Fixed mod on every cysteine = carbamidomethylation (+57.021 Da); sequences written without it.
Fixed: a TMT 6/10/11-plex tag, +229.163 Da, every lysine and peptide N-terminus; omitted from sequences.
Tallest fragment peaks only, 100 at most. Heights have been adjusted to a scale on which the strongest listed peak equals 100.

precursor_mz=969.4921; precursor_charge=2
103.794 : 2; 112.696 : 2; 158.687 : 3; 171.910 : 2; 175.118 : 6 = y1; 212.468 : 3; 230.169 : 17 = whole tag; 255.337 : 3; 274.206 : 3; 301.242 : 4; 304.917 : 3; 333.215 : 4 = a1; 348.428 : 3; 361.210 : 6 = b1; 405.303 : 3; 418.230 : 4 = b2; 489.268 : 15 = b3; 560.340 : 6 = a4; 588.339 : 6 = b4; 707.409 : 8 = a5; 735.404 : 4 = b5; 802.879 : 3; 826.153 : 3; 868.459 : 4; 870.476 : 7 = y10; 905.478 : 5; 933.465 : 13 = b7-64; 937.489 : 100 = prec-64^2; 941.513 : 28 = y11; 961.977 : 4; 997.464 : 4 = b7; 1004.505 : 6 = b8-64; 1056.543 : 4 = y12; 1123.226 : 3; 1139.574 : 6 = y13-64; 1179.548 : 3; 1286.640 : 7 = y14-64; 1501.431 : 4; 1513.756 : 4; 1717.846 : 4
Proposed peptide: MGAVFM[+15.9949]DAPVSGGVGAAR [0.99]
Formula: C80[13C]4H137N22[15N]O25S2 | Monoisotopic mass: 1936.9702 Da | Precursor error: -0.3 ppm | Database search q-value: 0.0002 | Protein: 3-hydroxyisobutyrate dehydrogenase (HIBADH, A0ABI7XB76) | Order taken from the database: P9-A17

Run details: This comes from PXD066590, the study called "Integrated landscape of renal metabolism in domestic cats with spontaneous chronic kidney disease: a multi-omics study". Organism: Felis catus. Conditions of this sample: material: kidney cortex. enzyme=trypsin. MS used: Orbitrap Fusion Lumos.